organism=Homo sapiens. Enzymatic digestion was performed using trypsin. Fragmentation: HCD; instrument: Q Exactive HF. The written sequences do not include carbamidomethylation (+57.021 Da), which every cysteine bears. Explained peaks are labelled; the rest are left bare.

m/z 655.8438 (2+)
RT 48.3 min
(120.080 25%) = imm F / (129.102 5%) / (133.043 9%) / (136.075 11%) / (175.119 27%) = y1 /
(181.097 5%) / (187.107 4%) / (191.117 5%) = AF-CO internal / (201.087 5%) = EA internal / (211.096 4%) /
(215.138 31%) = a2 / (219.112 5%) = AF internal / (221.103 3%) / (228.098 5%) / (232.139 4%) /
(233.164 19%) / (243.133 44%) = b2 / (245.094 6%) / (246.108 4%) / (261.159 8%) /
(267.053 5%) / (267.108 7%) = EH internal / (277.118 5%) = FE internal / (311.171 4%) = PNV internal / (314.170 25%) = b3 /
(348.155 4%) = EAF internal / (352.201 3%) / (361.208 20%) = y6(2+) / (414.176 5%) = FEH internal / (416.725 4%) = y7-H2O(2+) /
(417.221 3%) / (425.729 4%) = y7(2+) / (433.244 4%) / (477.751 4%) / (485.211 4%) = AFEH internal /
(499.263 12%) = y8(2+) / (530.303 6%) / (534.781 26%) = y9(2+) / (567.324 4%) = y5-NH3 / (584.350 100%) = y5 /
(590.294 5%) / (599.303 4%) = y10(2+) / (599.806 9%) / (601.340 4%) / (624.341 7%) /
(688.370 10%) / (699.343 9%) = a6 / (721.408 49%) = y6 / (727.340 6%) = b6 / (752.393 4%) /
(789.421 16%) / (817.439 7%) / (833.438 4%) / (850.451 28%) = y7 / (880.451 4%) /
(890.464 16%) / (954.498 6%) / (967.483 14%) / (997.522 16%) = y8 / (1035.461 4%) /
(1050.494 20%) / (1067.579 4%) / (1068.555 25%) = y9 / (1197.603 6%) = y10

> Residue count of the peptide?
The peptide is 11 residues long.

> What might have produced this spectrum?
1. LEAFEHPNVVR 99%
Further peaks fit a co-eluting peptide: FICTTSAIQNR, 2+, precursor 655.83. Ions: 261.159 [b2]; 417.221 [y3]; 530.303 [y4]; 601.340 [y5]; 688.370 [y6]; 789.421 [y7]; 890.464 [y8]; 1050.494 [y9]